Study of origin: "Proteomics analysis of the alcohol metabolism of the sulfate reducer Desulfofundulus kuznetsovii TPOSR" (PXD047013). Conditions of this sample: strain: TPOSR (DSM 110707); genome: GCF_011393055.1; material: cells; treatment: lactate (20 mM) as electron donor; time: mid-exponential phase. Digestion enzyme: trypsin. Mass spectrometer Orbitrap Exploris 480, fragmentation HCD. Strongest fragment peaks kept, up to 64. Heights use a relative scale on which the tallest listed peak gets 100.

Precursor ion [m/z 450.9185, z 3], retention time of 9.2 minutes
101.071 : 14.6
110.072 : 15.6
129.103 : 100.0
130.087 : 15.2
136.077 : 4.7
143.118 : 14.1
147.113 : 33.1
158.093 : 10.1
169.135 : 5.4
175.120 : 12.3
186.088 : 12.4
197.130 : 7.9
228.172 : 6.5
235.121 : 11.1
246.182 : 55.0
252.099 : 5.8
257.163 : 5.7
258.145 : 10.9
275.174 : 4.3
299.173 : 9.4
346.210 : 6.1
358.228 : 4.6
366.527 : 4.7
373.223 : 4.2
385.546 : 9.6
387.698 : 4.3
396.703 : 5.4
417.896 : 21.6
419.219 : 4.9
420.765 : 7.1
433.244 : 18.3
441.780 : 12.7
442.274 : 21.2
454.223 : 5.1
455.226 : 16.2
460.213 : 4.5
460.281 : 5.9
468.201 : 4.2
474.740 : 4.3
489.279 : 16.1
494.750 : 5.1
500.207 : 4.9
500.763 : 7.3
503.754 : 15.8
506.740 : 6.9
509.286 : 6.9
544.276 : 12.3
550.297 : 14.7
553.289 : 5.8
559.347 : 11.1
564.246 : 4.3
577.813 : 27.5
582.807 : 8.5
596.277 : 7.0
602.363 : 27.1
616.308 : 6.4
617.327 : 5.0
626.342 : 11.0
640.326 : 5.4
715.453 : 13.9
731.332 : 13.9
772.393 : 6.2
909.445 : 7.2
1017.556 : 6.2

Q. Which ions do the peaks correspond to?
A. {"129.103": "y1-H2O", "246.182": "y2", "147.113": "y1", "577.813": "y11(2+)", "417.896": "y12(3+)", "442.274": "y4-H2O", "110.072": "immonium H", "130.087": "y1-NH3", "544.276": "b11-H2O(2+)", "559.347": "y5", "626.342": "y12(2+)", "385.546": "y11(3+)", "197.130": "b2", "509.286": "y10(2+)", "228.172": "y2-H2O", "1017.556": "y10", "460.281": "y4", "553.289": "b11(2+)", "169.135": "a2", "396.703": "b8(2+)", "617.327": "y12-H2O(2+)", "387.698": "b8-H2O(2+)"}

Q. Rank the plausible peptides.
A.
1) VPHGESGKVVDVK [very high]